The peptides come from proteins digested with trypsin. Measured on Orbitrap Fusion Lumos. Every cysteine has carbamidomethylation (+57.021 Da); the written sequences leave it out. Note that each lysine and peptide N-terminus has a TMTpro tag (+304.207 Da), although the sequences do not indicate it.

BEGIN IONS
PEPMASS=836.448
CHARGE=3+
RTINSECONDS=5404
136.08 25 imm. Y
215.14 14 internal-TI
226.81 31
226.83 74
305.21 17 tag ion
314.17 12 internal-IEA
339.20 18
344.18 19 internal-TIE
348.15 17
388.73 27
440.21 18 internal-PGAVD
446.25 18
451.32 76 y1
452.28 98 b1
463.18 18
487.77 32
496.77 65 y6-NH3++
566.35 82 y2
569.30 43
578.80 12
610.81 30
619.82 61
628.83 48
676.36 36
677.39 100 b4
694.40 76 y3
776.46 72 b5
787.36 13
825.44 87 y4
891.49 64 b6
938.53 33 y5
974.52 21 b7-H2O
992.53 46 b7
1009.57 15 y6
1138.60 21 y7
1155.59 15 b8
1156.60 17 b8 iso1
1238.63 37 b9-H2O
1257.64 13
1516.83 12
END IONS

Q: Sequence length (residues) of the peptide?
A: 17 residues long.

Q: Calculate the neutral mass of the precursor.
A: The value is 2506.322 Da, the product of (m/z − 1.00728) and 3.

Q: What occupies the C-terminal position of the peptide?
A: Lysine, K.

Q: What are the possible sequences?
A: FPGAVDTYTIEALMQDK
ID confidence: firm, 99%

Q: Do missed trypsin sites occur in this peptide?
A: Missed cleavages: none.

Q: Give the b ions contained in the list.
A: b1, b4, b5, b6, b7 and b8.

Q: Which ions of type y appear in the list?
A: y1, y2, y3, y4, y5, y6 and y7.

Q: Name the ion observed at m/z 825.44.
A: m/z 825.44: y4, the last 4 residues (MQDK), charge 1+.